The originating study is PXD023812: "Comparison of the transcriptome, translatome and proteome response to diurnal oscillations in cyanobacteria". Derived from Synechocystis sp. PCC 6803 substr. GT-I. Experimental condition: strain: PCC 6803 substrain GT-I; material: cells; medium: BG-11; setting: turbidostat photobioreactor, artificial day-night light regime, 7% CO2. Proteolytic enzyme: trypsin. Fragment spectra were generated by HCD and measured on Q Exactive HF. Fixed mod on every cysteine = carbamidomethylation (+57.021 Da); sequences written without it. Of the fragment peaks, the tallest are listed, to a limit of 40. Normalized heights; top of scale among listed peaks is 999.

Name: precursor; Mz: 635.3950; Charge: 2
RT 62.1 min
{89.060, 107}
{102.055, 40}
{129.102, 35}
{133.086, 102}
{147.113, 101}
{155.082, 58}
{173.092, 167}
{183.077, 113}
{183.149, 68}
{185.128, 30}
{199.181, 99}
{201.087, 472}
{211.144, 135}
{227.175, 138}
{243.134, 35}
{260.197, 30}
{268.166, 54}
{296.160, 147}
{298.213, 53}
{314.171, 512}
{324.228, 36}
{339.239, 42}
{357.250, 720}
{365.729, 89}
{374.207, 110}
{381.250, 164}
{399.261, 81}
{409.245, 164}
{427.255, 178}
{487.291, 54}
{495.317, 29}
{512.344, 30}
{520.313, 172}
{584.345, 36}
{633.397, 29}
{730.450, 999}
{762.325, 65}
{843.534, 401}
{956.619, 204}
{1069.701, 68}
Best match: EALLLPLYPLK
Assignment confidence: firm
Mods: none
Precursor error: +0.8 ppm
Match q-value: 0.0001
Precursor neutral mass: 1268.775 Da
Peak labels: a1 = 102.055; y1-18 = 129.102; y1 = 147.113; a2 = 173.092; b2-18 = 183.077; internal LP-28 = 183.149; internal AL = 185.128; internal LL-28 = 199.181; b2 = 201.087; internal LP = 211.144; internal LL = 227.175; y2 = 260.197; b3-18 = 296.160; internal ALL = 298.213; b3 = 314.171; internal LLP = 324.228; y3-18 = 339.239; y3 = 357.250; y6(2+) = 365.729; internal PLY = 374.207; a4 = 399.261; b4-18 = 409.245; b4 = 427.255; internal LPLY = 487.291; y4 = 520.313; internal PLYPL = 584.345; y5 = 633.397; y6 = 730.450; y7 = 843.534; y8 = 956.619; y9 = 1069.701